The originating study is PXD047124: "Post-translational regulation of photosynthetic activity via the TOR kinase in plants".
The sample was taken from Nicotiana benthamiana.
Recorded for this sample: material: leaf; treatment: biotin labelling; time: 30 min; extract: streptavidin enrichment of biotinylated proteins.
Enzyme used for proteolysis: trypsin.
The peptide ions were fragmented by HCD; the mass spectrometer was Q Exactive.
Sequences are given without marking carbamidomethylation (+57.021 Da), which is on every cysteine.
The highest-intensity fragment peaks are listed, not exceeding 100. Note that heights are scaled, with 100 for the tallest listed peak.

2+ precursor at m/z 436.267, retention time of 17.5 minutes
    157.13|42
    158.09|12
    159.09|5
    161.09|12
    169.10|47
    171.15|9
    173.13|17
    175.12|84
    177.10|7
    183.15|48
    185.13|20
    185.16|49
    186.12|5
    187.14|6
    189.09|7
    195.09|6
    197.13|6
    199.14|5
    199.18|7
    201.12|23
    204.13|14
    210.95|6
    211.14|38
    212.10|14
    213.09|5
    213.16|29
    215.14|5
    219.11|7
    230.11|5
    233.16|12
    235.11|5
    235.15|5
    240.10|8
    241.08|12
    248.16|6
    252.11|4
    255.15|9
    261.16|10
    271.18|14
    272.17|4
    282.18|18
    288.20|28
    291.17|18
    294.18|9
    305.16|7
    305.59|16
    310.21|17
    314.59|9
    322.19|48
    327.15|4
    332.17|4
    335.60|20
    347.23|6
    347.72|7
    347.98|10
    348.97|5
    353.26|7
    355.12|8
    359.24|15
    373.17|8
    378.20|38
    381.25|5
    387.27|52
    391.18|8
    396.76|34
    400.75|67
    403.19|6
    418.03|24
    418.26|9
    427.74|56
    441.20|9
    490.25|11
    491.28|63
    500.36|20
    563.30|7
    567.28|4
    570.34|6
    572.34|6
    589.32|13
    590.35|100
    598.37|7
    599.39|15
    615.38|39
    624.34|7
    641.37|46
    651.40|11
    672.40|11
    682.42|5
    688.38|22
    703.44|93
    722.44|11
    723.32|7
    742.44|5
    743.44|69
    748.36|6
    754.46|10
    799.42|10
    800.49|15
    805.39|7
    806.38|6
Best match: APLVLSSGK
ID confidence: 0.99
Formula: C39H70N10O12
Theoretical neutral mass: 870.5175 Da
Share of listed intensity explained: 28%
Bonds covered: 7 of 8
Protein match: acetylornithine transaminase (LOC104246380, A0A1U7Y8P3)
Neutral mass: 870.519 Da
Residues the ladder does not order: G8-K9
Fragment annotation:
m/z 204.13: y2
m/z 291.17: y3
m/z 378.20: y4
m/z 491.28: y5
m/z 590.35: y6
m/z 703.44: y7
m/z 800.49: y8
m/z 400.75: y8++
m/z 169.10: b2
m/z 282.18: b3
m/z 381.25: b4
m/z 186.12: y2-H2O
m/z 572.34: y6-H2O
m/z 353.26: a4
m/z 310.21: int PLV